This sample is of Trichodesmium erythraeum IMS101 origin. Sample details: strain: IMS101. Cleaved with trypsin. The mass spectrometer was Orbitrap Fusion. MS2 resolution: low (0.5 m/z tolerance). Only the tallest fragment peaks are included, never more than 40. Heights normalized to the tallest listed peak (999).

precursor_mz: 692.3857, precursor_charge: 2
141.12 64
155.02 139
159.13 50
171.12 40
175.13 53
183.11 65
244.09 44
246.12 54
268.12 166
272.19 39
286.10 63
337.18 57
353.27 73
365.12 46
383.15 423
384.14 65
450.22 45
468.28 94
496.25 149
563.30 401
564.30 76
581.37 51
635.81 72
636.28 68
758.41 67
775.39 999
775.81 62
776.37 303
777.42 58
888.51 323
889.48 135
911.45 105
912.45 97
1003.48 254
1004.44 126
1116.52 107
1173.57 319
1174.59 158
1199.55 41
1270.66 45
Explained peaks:
775.39 → y6+
563.30 → y4+
888.51 → y7+
1173.57 → y10+
1003.48 → y8+
268.12 → b3+
1174.59 → y10+ iso1
496.25 → b5+
889.48 → y7+ iso1
1004.44 → y8+ iso1
1116.52 → y9+
468.28 → a5+
564.30 → y4+ iso1
353.27 → a4+
635.81 → y11++
758.41 → y6-NH3+
183.11 → a2+
286.10 → y2-NH3+
175.13 → y1+
581.37 → a6+
1270.66 → y11+
Candidates:
#1 LPGLDIPDFLQR	secure
Modifications: none | Chemical formula: C64H102N16O18 | Monoisotopic mass: 1382.7558 Da | Backbone bonds with an ion: 8 of 11 | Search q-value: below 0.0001 | Protein match: Cell division protein FtsZ (ftsZ, Q10Y59) | Protein positions: 405-416 | Measured neutral mass: 1382.757 Da | Order not fixed by the main ion series: P7-D8, F9-Q11